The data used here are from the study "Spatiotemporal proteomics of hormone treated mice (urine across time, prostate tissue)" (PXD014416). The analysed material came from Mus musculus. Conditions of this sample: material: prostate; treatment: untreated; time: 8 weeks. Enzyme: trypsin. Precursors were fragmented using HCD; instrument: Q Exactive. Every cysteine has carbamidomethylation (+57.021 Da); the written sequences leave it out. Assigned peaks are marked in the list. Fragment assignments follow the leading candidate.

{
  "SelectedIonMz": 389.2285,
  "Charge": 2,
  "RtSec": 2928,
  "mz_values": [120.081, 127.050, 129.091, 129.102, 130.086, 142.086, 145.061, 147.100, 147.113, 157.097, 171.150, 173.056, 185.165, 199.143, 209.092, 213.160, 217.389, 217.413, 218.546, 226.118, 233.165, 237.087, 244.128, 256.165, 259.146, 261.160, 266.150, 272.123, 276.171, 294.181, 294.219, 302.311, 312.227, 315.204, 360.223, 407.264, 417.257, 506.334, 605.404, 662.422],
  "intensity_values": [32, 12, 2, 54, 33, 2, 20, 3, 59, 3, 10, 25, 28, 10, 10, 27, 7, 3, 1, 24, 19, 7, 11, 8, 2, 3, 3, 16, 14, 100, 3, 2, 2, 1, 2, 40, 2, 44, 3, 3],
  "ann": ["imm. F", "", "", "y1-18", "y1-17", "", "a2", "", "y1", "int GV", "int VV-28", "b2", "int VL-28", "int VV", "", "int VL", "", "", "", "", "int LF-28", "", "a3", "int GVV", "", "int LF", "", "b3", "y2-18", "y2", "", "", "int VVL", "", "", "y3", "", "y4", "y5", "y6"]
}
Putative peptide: DGVVLFK [99%]
Mods: none; Intensity explained: 87%; Bond coverage: 6 of 6; Protein's organism: Mus musculus; Measured neutral mass: 776.442 Da